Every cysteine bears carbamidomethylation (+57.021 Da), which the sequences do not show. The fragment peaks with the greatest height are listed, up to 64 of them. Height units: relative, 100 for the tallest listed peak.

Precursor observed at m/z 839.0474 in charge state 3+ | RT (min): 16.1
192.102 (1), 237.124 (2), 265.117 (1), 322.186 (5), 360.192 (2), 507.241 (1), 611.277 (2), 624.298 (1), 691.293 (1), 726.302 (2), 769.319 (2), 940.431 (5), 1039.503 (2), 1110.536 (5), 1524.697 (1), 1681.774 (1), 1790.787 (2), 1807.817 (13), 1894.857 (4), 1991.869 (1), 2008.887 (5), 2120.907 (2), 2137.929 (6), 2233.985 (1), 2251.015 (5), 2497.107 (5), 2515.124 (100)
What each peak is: {"y2 +FR": 322.186, "y5 +SSD": 611.277, "y6 +D": 726.302, "y8 +TI": 940.431, "y9 +V": 1039.503, "y10 +A": 1110.536, "y11^2 +H": 624.298, "y13 +NY": 1524.697, "y16 +PEG": 1807.817, "y17 +S": 1894.857, "y18 +N": 2008.887, "y19 +E": 2137.929, "y20 +I": 2251.015, "b2 +YT": 265.117, "b4 +IE": 507.241, "y16-NH3": 1790.787, "y19-NH3": 2120.907, "y20-NH3": 2233.985, "b3-H2O": 360.192, "b6-NH3": 691.293, "a2": 237.124, "precursor": 2515.124}
Potential peptides:
1. YTIENSPEGNYHAVTIDSSDFR (0.99)
Elemental formula: C109H159N29O40
Theoretical neutral mass: 2514.1299 Da
Mass error: -3.8 ppm
Bonds covered: 13 of 21
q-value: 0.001
Observed mass: 2514.120 Da
Residues the ladder does not order: Y1-T2, P7-G9, N10-Y11, T15-I16, S18-D20, F21-R22

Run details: The sample derives from Halobacterium salinarum NRC-1. Recorded for this sample: strain: NRC-1; material: cell envelope extract; extract: cell envelope proteins, tryptic digest. Proteolysis was carried out with trypsin. Run on maXis.